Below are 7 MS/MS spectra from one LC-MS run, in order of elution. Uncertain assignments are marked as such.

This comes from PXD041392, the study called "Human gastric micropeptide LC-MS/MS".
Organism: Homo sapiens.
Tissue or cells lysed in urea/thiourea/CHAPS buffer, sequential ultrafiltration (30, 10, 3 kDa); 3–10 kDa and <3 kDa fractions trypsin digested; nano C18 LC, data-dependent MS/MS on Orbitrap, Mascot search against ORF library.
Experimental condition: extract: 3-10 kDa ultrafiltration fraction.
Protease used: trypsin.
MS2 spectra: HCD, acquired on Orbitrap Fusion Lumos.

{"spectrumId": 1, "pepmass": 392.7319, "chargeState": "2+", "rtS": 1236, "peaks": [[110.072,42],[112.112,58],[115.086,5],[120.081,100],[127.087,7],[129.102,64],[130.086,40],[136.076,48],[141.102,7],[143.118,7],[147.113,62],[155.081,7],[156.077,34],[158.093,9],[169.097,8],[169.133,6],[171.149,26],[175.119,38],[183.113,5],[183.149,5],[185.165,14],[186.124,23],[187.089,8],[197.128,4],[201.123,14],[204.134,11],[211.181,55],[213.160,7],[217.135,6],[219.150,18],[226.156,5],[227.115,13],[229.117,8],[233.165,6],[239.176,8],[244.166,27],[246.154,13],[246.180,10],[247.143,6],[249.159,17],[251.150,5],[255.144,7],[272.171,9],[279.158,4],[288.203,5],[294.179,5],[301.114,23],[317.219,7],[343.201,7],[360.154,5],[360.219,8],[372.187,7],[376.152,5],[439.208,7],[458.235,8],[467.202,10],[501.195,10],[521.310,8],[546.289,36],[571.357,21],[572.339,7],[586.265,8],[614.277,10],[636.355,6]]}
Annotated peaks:
129.10	y1-H2O+
147.11	y1+
211.18	a2+
130.09	y1-NH3+
546.29	y5+
301.11	internal ADN
246.18	y2+
239.18	b2+
360.22	y3+
343.20	y3-NH3+
Proposed peptide: [Delta:H(2)C(2)]-VIADNVK
ID confidence: 0.85
Other contenders: other (0.15)
Order taken from the database: V1-I2, A3-D4

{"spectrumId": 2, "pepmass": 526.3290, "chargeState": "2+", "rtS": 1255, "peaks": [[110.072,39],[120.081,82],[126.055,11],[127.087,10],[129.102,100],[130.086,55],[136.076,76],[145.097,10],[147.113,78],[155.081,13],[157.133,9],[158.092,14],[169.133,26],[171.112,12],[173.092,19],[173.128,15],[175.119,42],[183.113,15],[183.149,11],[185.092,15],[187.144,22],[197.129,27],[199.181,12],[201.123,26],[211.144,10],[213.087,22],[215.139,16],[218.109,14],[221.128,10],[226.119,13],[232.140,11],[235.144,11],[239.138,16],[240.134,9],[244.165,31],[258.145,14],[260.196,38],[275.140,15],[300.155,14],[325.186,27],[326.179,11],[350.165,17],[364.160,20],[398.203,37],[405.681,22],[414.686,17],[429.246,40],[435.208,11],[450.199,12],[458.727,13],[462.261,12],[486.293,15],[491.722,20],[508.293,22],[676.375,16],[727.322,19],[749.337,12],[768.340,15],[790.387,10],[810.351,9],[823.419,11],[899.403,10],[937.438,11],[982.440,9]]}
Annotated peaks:
129.10	y1-H2O+
147.11	y1+
130.09	y1-NH3+
244.17	y2+
325.19	b3+
197.13	b2+
169.13	a2+
Proposed peptide: [Delta:H(2)C(2)]-VAQILKEPK
ID confidence: 0.45
Other contenders: KEPLNPLLK (0.05); other (0.50)

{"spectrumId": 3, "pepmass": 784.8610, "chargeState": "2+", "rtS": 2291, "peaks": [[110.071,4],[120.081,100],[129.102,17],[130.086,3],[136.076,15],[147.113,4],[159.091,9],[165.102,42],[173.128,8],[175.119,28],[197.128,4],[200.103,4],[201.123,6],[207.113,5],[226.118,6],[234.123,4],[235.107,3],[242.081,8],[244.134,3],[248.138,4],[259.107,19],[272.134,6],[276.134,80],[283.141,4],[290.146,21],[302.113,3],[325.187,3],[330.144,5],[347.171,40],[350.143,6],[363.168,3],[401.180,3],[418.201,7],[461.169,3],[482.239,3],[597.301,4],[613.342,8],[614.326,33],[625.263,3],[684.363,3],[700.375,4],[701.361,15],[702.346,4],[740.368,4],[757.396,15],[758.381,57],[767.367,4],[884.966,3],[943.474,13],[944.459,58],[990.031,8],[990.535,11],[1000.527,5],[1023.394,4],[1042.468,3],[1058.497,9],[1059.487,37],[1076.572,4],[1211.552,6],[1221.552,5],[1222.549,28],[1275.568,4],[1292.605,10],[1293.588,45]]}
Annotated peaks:
120.08	immonium F
276.13	b2+
944.46	y8+
758.38	y7+
1293.59	y11+
347.17	b3+
1059.49	y9+
614.33	y5+
1222.55	y10+
175.12	y1+
290.15	y2+
259.11	b2-NH3+
701.36	y6+
136.08	immonium Y
159.09	immonium W
418.20	y3+
272.13	y2-H2O+
207.11	internal AY-CO
330.14	b3-NH3+
740.37	y7-H2O+
200.10	internal QA
248.14	a2+
1275.57	y11-H2O+
197.13	internal PV
597.30	y5-NH3+
325.19	internal PVQ
363.17	internal QAY
401.18	y3-NH3+
625.26	b5+
302.11	internal DW
1042.47	y9-NH3+
235.11	internal AY
Proposed peptide: FQAYDWGSPVQN[Deamidated]R
ID confidence: 0.98
Order taken from the database: F1-Q2, P9-V10

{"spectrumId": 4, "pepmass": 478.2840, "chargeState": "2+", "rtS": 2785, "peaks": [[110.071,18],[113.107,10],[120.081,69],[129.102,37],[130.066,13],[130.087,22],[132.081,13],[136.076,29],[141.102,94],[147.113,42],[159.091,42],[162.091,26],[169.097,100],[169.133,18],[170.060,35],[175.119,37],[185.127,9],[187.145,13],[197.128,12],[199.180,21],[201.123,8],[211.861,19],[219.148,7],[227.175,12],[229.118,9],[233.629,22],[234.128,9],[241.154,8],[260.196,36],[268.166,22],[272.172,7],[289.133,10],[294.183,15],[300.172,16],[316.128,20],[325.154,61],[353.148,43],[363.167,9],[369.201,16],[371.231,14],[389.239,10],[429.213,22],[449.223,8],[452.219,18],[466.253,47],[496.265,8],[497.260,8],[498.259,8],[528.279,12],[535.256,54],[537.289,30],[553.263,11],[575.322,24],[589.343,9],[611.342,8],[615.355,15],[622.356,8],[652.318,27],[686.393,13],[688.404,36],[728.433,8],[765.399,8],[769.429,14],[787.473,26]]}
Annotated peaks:
169.10	b2+
141.10	a2+
159.09	immonium W
147.11	y1+
129.10	y1-H2O+
688.40	y5+
260.20	y2+
787.47	y6+
575.32	y4+
268.17	b3+
429.21	internal LWE
130.09	y1-NH3+
371.23	y3-H2O+
528.28	internal VLWE
389.24	y3+
Proposed peptide: [Delta:H(2)C(2)]-AAVLWELK
ID confidence: 0.85
Other contenders: other (0.15)
Order taken from the database: A1-A2

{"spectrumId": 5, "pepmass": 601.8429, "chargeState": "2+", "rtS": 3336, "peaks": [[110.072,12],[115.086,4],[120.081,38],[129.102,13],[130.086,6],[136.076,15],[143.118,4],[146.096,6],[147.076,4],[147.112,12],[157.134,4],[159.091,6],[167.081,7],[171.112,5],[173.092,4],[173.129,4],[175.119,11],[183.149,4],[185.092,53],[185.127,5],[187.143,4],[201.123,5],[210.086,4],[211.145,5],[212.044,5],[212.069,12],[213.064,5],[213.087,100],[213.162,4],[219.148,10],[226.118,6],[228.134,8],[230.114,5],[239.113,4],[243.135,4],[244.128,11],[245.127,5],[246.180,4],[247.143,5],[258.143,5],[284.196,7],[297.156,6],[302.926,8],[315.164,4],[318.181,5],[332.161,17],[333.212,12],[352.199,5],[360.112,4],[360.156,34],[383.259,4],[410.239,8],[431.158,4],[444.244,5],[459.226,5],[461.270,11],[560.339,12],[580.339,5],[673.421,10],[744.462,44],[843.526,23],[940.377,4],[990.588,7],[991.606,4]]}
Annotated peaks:
213.09	b2+
185.09	a2+
744.46	y7+
120.08	immonium F
360.16	b3+
843.53	y8+
332.16	a3+
129.10	y1-H2O+
560.34	y5+
333.21	y3+
147.11	y1+
461.27	y4+
219.15	internal FV-CO
673.42	y6+
228.13	internal VQ
990.59	y9+
284.20	internal VAI
130.09	y1-NH3+
297.16	internal VQS-H2O
459.23	b4+
247.14	internal FV
185.13	internal AI
171.11	internal VA
444.24	y4-NH3+
318.18	internal AFV
246.18	y2+
315.16	internal VQS
157.13	internal AI-CO
143.12	internal VA-CO
Proposed peptide: [Delta:H(2)C(2)]-DAFVAIVQSVK
ID confidence: 0.85
Other contenders: other (0.15)
Order taken from the database: D1-A2

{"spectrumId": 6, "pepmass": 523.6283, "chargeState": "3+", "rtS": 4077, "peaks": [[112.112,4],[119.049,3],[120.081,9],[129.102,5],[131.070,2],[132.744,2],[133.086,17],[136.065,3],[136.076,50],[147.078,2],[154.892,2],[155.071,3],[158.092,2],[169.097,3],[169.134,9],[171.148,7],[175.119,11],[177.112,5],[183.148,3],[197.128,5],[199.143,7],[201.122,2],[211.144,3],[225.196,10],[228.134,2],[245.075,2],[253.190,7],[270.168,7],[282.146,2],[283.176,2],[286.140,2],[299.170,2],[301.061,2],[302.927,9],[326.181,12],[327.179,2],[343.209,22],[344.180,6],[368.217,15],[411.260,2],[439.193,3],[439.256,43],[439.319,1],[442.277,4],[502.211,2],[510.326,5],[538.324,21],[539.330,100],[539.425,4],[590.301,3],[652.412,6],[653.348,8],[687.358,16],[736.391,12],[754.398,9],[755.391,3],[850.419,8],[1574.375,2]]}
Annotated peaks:
539.33	y5+
136.08	immonium Y
439.26	b4+
343.21	y3+
538.32	b5+
368.22	b3+
736.39	b7-H2O+
326.18	y3-NH3+
175.12	y1+
225.20	a2+
754.40	b7+
169.13	internal PV-CO
653.35	b6+
253.19	b2+
270.17	y5++
652.41	y6+
197.13	internal PV
510.33	a5+
442.28	y4+
112.11	a1+
183.15	internal IP-CO
211.14	internal IP
169.10	internal PA
158.09	y1-NH3+
286.14	internal DAV
411.26	a4+
Proposed peptide: [Delta:H(2)C(2)]-LLDAVDTYIPVPAR
ID confidence: 0.90
Order taken from the database: L1-L2, P12-A13

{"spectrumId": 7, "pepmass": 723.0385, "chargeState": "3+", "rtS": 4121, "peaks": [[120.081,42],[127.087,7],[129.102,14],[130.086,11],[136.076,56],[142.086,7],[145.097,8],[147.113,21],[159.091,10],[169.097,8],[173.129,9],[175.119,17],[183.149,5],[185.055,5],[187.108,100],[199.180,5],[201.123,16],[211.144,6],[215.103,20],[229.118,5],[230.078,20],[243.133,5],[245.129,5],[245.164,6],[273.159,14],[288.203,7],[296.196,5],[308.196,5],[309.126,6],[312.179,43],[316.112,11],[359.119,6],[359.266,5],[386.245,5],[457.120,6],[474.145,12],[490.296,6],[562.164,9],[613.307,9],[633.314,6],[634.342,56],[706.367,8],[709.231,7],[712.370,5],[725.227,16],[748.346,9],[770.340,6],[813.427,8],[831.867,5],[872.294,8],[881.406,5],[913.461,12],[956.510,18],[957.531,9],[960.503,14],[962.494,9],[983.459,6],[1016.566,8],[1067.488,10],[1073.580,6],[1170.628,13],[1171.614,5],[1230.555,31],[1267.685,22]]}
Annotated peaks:
634.34	y11++
312.18	y2+
120.08	immonium F
1267.69	y11+
230.08	b2+
175.12	y1+
960.50	y8+
1170.63	y10+
474.15	b4+
613.31	y5+
813.43	y7+
457.12	b4-NH3+
359.12	b3+
1073.58	y9+
712.37	y6+
308.20	internal IPP
Proposed peptide: NN[Deamidated]EDISIIPPLFTVSVDHR
ID confidence: 0.80
Other contenders: N[Deamidated]NEDISIIPPLFTVSVDHR (0.15)